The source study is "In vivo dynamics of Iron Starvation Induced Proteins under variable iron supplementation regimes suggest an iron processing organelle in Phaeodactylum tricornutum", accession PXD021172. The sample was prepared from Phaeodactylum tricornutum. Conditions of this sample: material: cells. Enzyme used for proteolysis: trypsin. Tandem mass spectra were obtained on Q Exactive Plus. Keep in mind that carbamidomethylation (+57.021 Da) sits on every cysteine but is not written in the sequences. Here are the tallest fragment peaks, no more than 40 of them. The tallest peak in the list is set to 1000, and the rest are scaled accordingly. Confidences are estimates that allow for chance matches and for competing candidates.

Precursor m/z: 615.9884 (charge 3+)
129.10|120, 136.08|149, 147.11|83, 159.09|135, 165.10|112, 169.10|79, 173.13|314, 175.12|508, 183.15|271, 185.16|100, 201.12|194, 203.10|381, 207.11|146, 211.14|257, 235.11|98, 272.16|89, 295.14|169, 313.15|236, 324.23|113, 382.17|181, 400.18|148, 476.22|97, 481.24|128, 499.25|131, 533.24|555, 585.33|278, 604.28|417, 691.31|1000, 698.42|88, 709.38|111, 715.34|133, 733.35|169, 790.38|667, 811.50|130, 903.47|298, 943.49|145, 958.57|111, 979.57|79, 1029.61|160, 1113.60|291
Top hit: FSPSQSVPLIVSAGWDR (0.99)
PTMs: none; Elemental formula: C84H128N22O25; Precursor mass error: +0.7 ppm; Bond coverage: 9 of 16; Protein: Uncharacterized protein (PHATRDRAFT_28694, B7G365); Residues: 163-179; Measured neutral mass: 1844.943 Da; Residues the ladder does not order: F1-S2, P3-V7, P8-L9, W15-D16
Fragment matches:
W immonium: 159.09
y1: 175.12
internal PL-CO: 183.15
a2: 207.11
internal PL: 211.14
b2: 235.11
internal PSQ-H2O: 295.14
internal PSQ: 313.15
internal PLI: 324.23
internal SPSQ: 400.18
y3: 476.22
internal PSQSV: 499.25
y4: 533.24
y5: 604.28
y6: 691.31
b7-H2O: 715.34
b7: 733.35
y7: 790.38
y8: 903.47
b9: 943.49
y10: 1113.60